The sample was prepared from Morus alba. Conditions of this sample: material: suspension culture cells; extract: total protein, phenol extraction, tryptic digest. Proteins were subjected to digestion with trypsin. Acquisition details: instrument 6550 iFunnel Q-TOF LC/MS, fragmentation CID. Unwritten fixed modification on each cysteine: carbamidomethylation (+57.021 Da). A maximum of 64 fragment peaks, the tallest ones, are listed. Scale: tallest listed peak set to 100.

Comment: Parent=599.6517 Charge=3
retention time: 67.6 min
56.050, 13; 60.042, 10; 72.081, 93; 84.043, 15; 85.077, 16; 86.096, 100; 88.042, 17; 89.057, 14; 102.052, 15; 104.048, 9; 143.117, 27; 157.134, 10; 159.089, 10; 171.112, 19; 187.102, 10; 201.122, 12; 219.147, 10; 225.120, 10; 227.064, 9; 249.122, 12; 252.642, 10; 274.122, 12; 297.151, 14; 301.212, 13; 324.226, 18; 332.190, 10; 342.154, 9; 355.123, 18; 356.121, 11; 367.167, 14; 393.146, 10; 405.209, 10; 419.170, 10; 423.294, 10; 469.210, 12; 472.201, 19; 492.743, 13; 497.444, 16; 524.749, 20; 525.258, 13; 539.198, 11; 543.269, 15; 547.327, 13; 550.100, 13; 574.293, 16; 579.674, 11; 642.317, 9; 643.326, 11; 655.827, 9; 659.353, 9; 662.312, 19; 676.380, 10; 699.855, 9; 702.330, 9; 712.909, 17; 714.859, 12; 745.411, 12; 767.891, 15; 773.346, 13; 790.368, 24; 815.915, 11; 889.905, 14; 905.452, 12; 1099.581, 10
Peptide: EDQVPLIVIQTNDGQK
Confidence in the match: high
PTMs: none
Chemical formula: C77H129N21O28
Precursor mass error: +0.9 ppm
Matched intensity: 36%
Source protein: Protein disulfide-isomerase (L484_013361, W9R743)
Residues: 320-335
Precursor neutral mass: 1795.933 Da
Annotation: {"332.190": "y(3)", "662.312": "y(6)", "790.368": "y(7)", "712.909": "y(13)^2+", "472.201": "b(4)", "773.346": "y(7)-NH3", "227.064": "b(2)-H2O", "355.123": "b(3)-H2O", "324.226": "int(PLI)", "423.294": "int(VPLI)", "72.081": "immonium V", "84.043": "immonium E-H2O", "86.096": "immonium L/I"}